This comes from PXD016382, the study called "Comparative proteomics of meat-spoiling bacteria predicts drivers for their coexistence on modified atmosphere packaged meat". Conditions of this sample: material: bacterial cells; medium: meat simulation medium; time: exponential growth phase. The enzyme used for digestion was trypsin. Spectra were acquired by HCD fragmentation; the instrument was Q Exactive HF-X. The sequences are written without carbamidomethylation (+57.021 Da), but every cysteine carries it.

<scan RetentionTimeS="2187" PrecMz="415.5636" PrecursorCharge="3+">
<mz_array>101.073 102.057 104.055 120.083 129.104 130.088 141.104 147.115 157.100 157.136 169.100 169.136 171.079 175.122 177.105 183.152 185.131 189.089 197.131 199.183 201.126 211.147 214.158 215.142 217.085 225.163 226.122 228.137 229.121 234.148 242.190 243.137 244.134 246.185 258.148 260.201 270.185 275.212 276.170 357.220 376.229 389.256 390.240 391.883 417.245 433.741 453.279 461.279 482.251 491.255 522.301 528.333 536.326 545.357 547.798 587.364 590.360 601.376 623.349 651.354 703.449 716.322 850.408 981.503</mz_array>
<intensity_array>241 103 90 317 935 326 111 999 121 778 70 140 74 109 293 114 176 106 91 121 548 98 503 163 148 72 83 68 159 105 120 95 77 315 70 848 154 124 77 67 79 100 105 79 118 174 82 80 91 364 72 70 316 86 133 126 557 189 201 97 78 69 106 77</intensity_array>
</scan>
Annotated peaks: 102.06 is immonium E | 104.06 is immonium M | 129.10 is y1-H2O | 130.09 is y1-NH3 | 141.10 is a2 | 147.12 is y1 | 169.10 is b2 | 275.21 is y2 | 390.24 is y3 | 391.88 is y10^3 | 461.28 is y4 | 482.25 is y8^2 | 850.41 is y7
Putative peptide: APLIEMEADKK
Certainty: 0.99
Alternatives: -
PTMs: none
Bonds covered: 8 of 10
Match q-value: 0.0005
Residues whose order the peaks leave open: E5-E7